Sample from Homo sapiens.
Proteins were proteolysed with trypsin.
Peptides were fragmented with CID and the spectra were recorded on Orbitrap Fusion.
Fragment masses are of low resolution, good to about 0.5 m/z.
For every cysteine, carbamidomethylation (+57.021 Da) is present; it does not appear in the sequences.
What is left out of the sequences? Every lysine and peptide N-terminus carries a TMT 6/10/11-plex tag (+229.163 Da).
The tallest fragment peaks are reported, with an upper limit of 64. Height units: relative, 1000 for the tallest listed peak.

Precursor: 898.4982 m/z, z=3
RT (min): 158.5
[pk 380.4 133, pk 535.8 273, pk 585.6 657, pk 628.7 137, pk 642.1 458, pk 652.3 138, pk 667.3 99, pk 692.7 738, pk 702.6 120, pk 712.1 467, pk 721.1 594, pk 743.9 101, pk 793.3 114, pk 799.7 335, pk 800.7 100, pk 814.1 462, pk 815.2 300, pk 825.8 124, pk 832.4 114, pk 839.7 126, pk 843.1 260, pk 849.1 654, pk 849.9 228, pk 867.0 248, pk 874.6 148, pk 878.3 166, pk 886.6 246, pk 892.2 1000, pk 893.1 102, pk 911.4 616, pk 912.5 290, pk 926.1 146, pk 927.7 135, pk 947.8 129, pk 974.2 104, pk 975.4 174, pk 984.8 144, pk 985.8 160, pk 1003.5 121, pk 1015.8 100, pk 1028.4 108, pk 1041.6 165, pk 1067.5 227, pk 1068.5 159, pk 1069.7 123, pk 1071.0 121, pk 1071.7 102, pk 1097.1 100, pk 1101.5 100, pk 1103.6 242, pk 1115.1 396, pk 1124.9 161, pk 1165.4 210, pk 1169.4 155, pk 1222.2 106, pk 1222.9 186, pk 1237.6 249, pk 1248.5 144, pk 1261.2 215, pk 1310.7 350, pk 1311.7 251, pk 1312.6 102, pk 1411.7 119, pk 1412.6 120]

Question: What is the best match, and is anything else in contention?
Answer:
* KGDVVIVLTGWRPGSGFTNTM (prob. 0.99)

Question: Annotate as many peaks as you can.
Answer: 892.2 -> b12²⁺, 692.7 -> b9²⁺, 585.6 -> b7²⁺, 849.1 -> b20³⁺, 911.4 -> y9, 721.1 -> b10²⁺, 712.1 -> b10-H2O²⁺, 814.1 -> b11²⁺ or y8, 642.1 -> b8²⁺, 1115.1 -> b17²⁺, 1310.7 -> y12, 912.5 -> y9 M+1, 535.8 -> b6²⁺, 1311.7 -> y12 M+1, 1067.5 -> y10, 1165.4 -> b18²⁺, 1041.6 -> b16²⁺, 1068.5 -> y10 M+1, 652.3 -> y6-H2O, 380.4 -> b3²⁺, 1412.6 -> y13 M+1, 1411.7 -> y13, 1222.2 -> b19²⁺

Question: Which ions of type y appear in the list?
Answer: y9, y10, y12 and y13.

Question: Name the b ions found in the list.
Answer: b3, b6, b7, b8, b9, b10, b12, b16, b17, b18, b19 and b20.